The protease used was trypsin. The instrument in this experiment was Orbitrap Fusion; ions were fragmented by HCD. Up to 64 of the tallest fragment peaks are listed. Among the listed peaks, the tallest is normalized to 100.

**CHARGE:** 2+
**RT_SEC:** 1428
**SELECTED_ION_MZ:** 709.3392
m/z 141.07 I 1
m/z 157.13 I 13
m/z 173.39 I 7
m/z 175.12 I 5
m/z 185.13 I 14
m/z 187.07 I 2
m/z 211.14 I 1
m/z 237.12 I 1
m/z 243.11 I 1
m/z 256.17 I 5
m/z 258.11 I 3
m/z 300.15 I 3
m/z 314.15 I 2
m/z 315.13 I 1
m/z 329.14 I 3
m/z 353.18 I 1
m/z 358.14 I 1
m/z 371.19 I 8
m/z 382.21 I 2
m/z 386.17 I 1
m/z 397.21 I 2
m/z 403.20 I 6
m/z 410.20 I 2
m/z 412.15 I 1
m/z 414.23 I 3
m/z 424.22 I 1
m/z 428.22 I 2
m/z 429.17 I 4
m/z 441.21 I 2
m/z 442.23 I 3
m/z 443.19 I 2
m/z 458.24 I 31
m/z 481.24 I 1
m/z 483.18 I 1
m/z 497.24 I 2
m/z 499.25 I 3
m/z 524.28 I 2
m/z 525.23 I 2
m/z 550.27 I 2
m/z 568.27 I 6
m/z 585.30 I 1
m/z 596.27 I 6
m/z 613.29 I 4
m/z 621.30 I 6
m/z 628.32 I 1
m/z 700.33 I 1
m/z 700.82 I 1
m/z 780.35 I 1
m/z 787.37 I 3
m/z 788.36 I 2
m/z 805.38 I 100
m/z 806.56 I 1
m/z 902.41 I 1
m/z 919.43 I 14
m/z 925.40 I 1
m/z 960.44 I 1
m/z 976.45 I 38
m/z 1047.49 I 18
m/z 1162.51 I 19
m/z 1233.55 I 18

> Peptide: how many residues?
14 residues in total.

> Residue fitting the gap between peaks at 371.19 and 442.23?
The two peaks differ by 71.04; this matches alanine (A), residue mass 71.04.

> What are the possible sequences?
ALADAGNPSYPADR, 0.99

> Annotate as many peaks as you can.
ion	m/z
a2	157.13
y1	175.12
b2	185.13
int AD	187.07
int AGN	243.11
b3	256.17
int ADA	258.11
int LAD	300.15
int ADAG	315.13
b4-H2O	353.18
int DAGN	358.14
b4	371.19
y7++	403.20
a5	414.23
b5-H2O	424.22
y4-NH3	441.21
b5	442.23
y4	458.24
b6-H2O	481.24
b6	499.25
a7	585.30
b7-NH3	596.27
b7	613.29
y5	621.30
precursor-H2O++	700.33
precursor-NH3++	700.82
b9-NH3	780.35
y7-H2O	787.37
y7-NH3	788.36
y7	805.38
y8	919.43
b10	960.44
y9	976.45
y10	1047.49
y11	1162.51
y12	1233.55

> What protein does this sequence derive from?
3-oxoacyl-[acyl-carrier-protein] synthase 2 (fabF2, A0A0D8FRM2), residues 80 to 93.